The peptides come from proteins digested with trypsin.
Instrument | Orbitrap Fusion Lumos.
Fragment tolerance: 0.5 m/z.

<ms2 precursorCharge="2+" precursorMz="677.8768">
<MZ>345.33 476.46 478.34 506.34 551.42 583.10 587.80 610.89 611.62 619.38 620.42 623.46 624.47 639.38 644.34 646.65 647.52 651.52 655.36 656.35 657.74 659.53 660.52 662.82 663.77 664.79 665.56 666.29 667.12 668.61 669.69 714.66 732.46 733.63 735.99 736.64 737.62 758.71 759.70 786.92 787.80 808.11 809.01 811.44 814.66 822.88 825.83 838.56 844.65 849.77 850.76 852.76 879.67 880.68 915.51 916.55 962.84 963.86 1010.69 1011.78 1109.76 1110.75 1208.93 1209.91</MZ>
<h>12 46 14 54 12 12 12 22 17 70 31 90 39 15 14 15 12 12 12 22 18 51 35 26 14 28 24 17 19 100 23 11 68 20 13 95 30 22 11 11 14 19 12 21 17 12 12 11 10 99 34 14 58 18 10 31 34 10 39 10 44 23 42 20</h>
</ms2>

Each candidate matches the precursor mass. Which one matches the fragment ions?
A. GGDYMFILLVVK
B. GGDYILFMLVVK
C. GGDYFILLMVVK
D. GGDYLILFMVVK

D, i.e. GGDYLILFMVVK. b and y ion matches: 6 for A, 10 for B, 8 for C and 13 for D.

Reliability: 99%
Peak annotations: 345.33 y3, 476.46 y4, 478.34 a5, 506.34 b5, 619.38 b6, 620.42 b6 M+1, 623.46 y5, 624.47 y5 M+1, 668.61 prec-18^2+, 714.66 b7-18, 732.46 b7, 733.63 b7 M+1, 736.64 y6, 737.62 y6 M+1, 849.77 y7, 850.76 y7 M+1, 879.67 b8, 880.68 b8 M+1, 962.84 y8, 963.86 y8 M+1, 1010.69 b9, 1011.78 b9 M+1, 1109.76 b10, 1110.75 b10 M+1, 1208.93 b11, 1209.91 b11 M+1